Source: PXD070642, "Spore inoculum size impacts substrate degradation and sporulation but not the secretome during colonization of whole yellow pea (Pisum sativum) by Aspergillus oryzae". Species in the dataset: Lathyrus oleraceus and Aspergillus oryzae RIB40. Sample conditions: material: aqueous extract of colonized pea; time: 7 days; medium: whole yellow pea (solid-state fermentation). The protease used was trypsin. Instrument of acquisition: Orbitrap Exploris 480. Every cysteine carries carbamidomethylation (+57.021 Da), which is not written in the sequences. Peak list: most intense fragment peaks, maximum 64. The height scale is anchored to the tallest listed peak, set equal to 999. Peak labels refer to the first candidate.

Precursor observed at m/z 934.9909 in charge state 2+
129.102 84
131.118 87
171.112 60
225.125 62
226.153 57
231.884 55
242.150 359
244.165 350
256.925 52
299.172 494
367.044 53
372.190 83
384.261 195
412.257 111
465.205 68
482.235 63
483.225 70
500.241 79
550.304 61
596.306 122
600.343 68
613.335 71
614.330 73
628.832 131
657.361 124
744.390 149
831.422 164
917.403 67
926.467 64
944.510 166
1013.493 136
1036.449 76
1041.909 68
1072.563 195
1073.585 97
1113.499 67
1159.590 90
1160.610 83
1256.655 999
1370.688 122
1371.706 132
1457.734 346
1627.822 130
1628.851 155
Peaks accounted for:
1256.655	y14
299.172	b3
242.150	b2
244.165	y2
1457.734	y16
384.261	a4
1072.563	y12
944.510	y10
831.422	y9
744.390	y8
628.832	y14^2+
1627.822	y18
657.361	y7
1370.688	y15
596.306	b6-17
412.257	b4
1159.590	y13
129.102	y1-18
372.190	internal GISN
613.335	b6
600.343	y6
926.467	parent-17^2+
225.125	b2-17
171.112	internal GI
Peptide call: IQGISNPSGALSSGGLGEPK
Posterior probability: 99%
Precursor error: +1.8 ppm; Matched intensity: 75%; Bonds covered: 13 of 19; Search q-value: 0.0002; Protein match: Glucoamylase (glaA, P36914); Position in protein: 115-134; Taxon: Aspergillus oryzae